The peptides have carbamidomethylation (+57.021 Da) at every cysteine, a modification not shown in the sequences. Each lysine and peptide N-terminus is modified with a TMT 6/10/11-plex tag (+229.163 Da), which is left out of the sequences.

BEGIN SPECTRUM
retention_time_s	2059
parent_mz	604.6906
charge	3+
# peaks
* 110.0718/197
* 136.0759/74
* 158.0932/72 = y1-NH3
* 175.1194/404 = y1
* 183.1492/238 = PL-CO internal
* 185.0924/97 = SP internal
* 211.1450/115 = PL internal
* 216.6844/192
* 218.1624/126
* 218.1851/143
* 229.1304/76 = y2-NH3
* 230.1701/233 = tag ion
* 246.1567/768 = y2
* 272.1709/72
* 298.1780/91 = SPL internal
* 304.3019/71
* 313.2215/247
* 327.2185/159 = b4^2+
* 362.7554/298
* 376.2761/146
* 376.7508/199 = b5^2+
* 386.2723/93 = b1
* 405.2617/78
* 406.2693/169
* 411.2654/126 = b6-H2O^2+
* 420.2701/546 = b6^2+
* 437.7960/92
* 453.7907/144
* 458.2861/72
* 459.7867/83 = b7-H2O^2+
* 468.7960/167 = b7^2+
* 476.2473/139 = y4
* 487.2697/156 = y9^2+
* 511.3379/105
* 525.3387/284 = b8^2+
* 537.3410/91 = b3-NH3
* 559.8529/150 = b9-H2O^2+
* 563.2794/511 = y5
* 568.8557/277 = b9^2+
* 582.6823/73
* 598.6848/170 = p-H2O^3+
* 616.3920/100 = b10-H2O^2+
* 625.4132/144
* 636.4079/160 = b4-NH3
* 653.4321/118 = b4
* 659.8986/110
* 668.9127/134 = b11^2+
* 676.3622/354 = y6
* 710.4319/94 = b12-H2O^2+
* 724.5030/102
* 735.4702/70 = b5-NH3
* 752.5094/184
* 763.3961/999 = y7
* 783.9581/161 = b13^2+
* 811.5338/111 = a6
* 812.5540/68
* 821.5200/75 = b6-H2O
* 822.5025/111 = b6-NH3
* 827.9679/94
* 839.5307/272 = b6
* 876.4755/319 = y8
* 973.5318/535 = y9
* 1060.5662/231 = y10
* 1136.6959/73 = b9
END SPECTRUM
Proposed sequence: RPAVVSPLSLSTEAR (near certain)
PTMs: only the fixed ones
Calculated monoisotopic mass: 1811.0468 Da
Matched intensity: 75%
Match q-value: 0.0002
Stretches of unproven order: P2-V4, T12-E13

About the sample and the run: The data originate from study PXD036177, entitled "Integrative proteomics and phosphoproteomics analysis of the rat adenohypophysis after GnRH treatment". Sample: Rattus norvegicus. The sample: material: adenohypophysis; multiplexed conditions: negative control and GnRH (gonadorelin) treated. Enzyme: trypsin. Run on Q Exactive HF, fragmented with HCD.